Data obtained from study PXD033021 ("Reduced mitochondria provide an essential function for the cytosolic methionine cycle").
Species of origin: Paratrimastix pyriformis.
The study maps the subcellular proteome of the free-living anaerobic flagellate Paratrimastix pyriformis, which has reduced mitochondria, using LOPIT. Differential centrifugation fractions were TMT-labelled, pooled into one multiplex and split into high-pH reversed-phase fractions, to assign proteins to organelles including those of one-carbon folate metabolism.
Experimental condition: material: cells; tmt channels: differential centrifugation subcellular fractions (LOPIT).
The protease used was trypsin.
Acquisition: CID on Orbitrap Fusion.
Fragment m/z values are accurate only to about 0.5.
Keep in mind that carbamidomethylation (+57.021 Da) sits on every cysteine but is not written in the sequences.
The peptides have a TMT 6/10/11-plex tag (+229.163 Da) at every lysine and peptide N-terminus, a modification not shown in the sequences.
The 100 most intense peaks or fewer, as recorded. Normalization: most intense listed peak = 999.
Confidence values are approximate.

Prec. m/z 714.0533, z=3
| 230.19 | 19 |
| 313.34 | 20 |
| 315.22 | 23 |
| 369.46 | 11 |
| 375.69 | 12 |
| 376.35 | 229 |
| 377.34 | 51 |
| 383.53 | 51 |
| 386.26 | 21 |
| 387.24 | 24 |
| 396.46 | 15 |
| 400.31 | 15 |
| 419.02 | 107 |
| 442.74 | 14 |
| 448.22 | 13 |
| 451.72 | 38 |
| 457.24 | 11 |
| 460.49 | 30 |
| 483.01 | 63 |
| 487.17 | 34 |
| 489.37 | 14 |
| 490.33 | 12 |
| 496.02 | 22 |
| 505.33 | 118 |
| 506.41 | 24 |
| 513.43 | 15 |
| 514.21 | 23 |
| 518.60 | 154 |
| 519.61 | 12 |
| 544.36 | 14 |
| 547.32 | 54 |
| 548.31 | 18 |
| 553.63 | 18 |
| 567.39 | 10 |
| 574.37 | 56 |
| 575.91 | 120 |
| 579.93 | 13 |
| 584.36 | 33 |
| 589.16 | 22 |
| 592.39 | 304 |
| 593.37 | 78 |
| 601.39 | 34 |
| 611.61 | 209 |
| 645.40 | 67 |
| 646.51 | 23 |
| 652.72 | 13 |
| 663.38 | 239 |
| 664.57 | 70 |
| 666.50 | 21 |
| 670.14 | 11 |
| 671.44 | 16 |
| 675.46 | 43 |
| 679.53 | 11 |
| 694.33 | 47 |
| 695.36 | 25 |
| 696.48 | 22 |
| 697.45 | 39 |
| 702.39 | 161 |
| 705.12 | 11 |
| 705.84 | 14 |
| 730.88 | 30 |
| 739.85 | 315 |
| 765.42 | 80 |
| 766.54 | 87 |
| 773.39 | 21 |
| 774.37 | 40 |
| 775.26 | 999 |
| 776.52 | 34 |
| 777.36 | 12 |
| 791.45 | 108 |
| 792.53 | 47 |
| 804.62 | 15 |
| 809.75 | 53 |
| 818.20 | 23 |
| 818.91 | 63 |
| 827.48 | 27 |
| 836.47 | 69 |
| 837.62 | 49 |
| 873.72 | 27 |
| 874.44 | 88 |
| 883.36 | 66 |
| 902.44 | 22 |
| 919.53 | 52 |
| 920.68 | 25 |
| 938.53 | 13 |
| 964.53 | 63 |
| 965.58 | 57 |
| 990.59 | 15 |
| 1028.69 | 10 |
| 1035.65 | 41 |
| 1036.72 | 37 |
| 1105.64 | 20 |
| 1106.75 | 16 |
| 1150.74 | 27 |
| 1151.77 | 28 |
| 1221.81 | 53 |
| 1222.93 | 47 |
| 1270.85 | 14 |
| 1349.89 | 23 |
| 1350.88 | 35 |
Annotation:
376.35 → y1
419.02 → b6(2+)
505.33 → y2
506.41 → y2 M+1
518.60 → b8(2+)
547.32 → b3
548.31 → b3 M+1
574.37 → y3-H2O
575.91 → b9(2+)
592.39 → y3
593.37 → y3 M+1
611.61 → b10(2+)
645.40 → y4-H2O
646.51 → y4-H2O M+1
663.38 → y4
664.57 → y4 M+1
675.46 → b11(2+)
694.33 → b4
695.36 → b4 M+1
739.85 → b12(2+)
765.42 → b5
773.39 → y5-H2O
775.26 → b13(2+)
791.45 → y5
792.53 → y5 M+1
836.47 → b6
902.44 → y6-NH3
919.53 → y6
920.68 → y6 M+1
964.53 → b7
1035.65 → b8
1150.74 → b9
Interpretation: FAVFAAQADAQQASEK (confident, 99%)
Modified residues: only the fixed ones
Mass error: +0.7 ppm
Share of listed intensity explained: 66%
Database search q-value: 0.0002
From protein: Highly reducing polyketide synthase sdnO (PAPYR_8743, A0ABQ8UFG9)
Residues: 2822-2837
Taxon: Paratrimastix pyriformis